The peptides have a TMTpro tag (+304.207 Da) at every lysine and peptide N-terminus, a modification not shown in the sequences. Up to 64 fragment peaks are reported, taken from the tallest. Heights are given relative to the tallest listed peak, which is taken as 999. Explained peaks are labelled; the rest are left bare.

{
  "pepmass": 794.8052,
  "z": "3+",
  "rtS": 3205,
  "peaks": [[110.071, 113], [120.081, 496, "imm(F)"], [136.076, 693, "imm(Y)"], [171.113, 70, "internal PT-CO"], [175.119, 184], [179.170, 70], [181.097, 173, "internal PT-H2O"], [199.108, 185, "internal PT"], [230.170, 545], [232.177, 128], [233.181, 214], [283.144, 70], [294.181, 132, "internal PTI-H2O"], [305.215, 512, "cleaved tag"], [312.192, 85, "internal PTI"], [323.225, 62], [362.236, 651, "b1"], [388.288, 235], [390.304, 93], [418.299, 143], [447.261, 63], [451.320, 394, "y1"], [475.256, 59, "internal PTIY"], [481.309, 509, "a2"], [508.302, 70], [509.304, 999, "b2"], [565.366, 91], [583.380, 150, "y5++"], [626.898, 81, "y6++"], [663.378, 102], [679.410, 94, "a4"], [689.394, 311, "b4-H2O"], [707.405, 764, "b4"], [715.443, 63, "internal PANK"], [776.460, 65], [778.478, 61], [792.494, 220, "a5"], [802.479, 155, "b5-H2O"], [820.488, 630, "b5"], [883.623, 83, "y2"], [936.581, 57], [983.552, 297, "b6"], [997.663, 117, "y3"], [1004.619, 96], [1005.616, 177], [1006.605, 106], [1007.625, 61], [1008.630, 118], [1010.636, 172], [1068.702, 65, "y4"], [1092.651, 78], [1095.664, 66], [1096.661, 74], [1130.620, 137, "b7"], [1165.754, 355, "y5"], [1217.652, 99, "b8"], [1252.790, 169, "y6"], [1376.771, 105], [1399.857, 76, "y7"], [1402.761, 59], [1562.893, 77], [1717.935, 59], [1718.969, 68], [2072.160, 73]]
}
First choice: GFPTIYFSPANKK
Probability: 99%
Other candidates: n/a
PTMs: only the fixed ones; Calculated mass: 2381.3929 Da; Precursor error: +0.4 ppm; Matched intensity: 70%; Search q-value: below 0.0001; Taxon: Homo sapiens

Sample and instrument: The sample analysed here came from Homo sapiens. Conditions of this sample: strain: LNCaP; material: nuclear lysate. Proteolysis: trypsin. Acquisition details: instrument Orbitrap Exploris 480, fragmentation HCD.